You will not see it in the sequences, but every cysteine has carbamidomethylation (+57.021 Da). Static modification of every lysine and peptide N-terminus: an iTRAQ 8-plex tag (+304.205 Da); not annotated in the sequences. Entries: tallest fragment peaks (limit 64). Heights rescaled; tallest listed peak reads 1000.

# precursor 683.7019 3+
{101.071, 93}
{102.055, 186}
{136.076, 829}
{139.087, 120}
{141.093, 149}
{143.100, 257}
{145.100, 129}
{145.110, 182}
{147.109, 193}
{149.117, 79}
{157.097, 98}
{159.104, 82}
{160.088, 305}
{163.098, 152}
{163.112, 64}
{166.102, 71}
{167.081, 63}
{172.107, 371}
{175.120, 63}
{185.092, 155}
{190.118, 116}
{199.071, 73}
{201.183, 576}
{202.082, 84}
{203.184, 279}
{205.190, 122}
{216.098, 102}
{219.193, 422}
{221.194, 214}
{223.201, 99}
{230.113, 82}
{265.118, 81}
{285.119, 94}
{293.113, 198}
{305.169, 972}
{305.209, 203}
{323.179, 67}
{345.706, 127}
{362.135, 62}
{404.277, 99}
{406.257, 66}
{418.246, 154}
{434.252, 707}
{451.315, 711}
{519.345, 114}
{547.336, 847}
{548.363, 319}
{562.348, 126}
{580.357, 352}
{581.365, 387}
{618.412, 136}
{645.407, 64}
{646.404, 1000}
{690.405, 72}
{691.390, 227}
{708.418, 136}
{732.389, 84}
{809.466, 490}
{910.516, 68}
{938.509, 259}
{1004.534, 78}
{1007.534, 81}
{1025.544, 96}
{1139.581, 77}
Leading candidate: ELVYESNTTQEK, 99%
Molecular formula: C75[13C]14H145N21[15N]2O31
Mass error: -2.4 ppm
Intensity explained: 53%
Bonds covered: 10 of 11
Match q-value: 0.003
Species: Microcystis aeruginosa
Stretches of unproven order: none
Peak labels: y1 451.315 | y2 580.357 | y3 708.418 | y5 910.516 | b1 434.252 | b2 547.336 | b3 646.404 | b4 809.466 | b5 938.509 | b6 1025.544 | b7 1139.581 | y2-H2O 562.348 | y3-H2O 690.405 | y3-NH3 691.390 | y3-H2O^2+ 345.706 | b6-H2O 1007.534 | a1 406.257 | a2 519.345 | a3 618.412 | int SN 202.082 | int NT 216.098 | int TQ 230.113 | int YE-CO 265.118 | int YE 293.113 | imm(Q) 101.071 | imm(E) 102.055 | imm(Y) 136.076 | intact tag 305.209

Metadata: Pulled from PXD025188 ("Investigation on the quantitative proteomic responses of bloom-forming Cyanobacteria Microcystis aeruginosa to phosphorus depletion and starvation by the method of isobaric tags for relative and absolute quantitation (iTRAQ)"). The material is from Microcystis aeruginosa. The study asks how phosphorus limitation changes the proteome of the bloom-forming cyanobacterium Microcystis aeruginosa FACHB-905 and its microcystin production. Cultures were grown for 7 days at 5.4, 0.054 or 0 mg/L phosphorus, and biological replicates were combined in one 8-plex iTRAQ experiment. The runs are the 15 SCX fractions of that single labelled mixture. Sample details: strain: FACHB-905; material: cells; medium: BG-11 with varied phosphorus; time: 7 days; mixed conditions: phosphorus 5.4 mg/L (2 replicates), 0.054 mg/L (3 replicates), 0 mg/L (3 replicates); fraction: SCX fraction 6. Proteolysis was carried out with trypsin. Instrument used: Q Exactive HF. Fragmentation used: HCD.